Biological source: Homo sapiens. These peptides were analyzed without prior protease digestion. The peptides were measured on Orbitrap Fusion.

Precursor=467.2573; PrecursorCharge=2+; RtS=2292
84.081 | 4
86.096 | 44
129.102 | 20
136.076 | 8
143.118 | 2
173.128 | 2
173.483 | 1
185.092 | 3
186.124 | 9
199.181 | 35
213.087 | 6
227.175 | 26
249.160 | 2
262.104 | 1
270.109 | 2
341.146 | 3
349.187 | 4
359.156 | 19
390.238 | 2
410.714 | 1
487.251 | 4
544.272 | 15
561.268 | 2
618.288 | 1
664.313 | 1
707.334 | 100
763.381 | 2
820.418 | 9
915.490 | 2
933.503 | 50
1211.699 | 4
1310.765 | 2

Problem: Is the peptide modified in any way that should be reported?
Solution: No, nothing to report.

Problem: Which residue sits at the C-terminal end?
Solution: Alanine, A.

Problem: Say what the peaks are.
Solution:
* 262.104 = y3+
* 359.156 = y4+
* 487.251 = y5+
* 544.272 = y6+
* 707.334 = y7+
* 820.418 = y8+
* 410.714 = y8++
* 227.175 = b2+
* 390.238 = b3+
* 341.146 = y4-H2O+
* 199.181 = a2+
* 933.503 = precursor+
* 185.092 = PD-CO internal
* 186.124 = GK internal
* 213.087 = PD internal
* 270.109 = PDG internal
* 349.187 = YGK internal
* 84.081 = imm(K-NH3)
* 86.096 = imm(L/I)
* 136.076 = imm(Y)

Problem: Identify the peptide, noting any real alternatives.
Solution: LLYGKPDGA (99%)